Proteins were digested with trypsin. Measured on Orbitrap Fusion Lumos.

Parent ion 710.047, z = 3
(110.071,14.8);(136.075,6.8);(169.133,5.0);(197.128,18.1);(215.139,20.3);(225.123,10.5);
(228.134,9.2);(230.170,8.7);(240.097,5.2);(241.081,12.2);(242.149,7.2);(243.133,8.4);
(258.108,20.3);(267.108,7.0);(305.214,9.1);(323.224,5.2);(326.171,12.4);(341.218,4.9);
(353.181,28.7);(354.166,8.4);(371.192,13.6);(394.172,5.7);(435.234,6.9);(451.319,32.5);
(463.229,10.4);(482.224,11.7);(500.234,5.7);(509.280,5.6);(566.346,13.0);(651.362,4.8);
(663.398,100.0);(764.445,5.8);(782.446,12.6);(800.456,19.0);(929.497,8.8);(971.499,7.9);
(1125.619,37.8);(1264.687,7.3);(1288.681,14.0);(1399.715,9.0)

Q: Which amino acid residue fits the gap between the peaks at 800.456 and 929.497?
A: The separation is 129.041, consistent with glutamate (E) at residue mass 129.043.

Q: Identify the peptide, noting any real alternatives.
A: ELQELVQYPVEHPDK(+304.21) (0.99)

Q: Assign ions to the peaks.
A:
| m/z | ion |
|---|---|
| 451.319 | y1+ |
| 566.346 | y2+ |
| 663.398 | y3+ |
| 800.456 | y4+ |
| 929.497 | y5+ |
| 1125.619 | y7+ |
| 1288.681 | y8+ |
| 243.133 | b2+ |
| 371.192 | b3+ |
| 500.234 | b4+ |
| 782.446 | y4-H2O+ |
| 1399.715 | y9-NH3+ |
| 225.123 | b2-H2O+ |
| 353.181 | b3-H2O+ |
| 354.166 | b3-NH3+ |
| 482.224 | b4-H2O+ |
| 215.139 | a2+ |
| 169.133 | PV-CO internal |
| 197.128 | PV internal |
| 228.134 | VQ internal |
| 240.097 | QE-H2O internal |
| 242.149 | LQ internal |
| 258.108 | QE internal |
| 267.108 | EH internal |
| 326.171 | PVE internal |
| 341.218 | LVQ internal |
| 463.229 | PVEH internal |
| 110.071 | imm H |
| 136.075 | imm Y |
| 305.214 | whole tag |